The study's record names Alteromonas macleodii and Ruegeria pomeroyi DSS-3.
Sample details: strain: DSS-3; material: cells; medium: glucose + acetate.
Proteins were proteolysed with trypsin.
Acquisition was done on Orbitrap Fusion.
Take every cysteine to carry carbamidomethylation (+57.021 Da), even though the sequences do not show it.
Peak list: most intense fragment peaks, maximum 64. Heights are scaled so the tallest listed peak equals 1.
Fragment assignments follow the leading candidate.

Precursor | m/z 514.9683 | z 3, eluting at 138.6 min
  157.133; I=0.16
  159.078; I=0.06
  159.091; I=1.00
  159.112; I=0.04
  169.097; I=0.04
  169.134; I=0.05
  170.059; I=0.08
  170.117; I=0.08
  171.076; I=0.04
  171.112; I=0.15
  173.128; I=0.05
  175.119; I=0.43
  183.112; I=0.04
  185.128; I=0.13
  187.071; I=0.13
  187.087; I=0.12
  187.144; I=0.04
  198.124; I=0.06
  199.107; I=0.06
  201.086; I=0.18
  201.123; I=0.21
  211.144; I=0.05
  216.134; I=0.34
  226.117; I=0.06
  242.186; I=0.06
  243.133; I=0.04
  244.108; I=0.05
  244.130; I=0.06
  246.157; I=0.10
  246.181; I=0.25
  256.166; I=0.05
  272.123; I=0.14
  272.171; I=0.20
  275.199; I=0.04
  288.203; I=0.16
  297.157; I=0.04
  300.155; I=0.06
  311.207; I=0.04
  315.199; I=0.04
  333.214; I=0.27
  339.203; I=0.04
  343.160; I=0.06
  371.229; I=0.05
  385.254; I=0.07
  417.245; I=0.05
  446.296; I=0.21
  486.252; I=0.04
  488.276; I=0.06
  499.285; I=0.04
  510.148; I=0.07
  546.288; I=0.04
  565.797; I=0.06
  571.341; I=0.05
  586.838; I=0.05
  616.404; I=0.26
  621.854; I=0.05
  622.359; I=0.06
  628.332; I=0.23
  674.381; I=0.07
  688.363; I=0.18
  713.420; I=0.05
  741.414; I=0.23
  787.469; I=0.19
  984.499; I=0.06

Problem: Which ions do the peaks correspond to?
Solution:
159.091 immonium W
246.181 y2
256.166 b3
315.199 y3-H2O
333.214 y3
371.229 GILS internal
446.296 y4
486.252 LKDE internal
499.285 b5
616.404 y6
628.332 b6
713.420 b13++
741.414 b7
984.499 b9

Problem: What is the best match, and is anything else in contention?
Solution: AALKDEIWGILSKV
Confidence: 99%
Lower-ranked matches: none in contention